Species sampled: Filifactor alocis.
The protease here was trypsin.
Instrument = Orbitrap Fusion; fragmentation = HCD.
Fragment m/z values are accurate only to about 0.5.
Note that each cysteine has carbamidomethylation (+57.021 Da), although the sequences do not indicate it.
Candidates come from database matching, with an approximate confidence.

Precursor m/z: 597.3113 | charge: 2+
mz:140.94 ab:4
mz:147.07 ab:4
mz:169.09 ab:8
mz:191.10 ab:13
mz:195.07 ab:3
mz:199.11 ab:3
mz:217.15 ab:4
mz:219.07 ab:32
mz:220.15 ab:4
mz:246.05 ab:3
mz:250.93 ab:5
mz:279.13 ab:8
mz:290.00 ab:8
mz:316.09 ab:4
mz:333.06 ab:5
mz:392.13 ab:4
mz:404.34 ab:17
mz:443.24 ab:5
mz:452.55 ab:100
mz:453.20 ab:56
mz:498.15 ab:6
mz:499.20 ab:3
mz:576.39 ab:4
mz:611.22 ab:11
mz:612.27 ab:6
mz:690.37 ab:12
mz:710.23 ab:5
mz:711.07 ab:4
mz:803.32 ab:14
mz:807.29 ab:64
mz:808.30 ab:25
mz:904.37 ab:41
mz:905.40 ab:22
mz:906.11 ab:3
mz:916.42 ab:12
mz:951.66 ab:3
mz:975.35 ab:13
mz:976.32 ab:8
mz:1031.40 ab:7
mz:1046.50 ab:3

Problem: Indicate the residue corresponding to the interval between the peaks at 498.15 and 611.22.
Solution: The gap equals 113.07 and corresponds to leucine or isoleucine (L/I), which has a residue mass of 113.08.

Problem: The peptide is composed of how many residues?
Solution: Number of residues: 10.

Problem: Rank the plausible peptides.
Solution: FAAPPVLYCR [99%]

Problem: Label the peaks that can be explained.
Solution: y7++ (452.55), y6 (807.29), y7 (904.37), b2 (219.07), y6 isotope (808.30), y7 isotope (905.40), y6++ (404.34), y8 (975.35), a2 (191.10), y4 (611.22), y8 isotope (976.32), b3 (290.00), y3 (498.15), y4 isotope (612.27), y5 (710.23), y9 (1046.50)

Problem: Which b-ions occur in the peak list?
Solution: b2 and b3.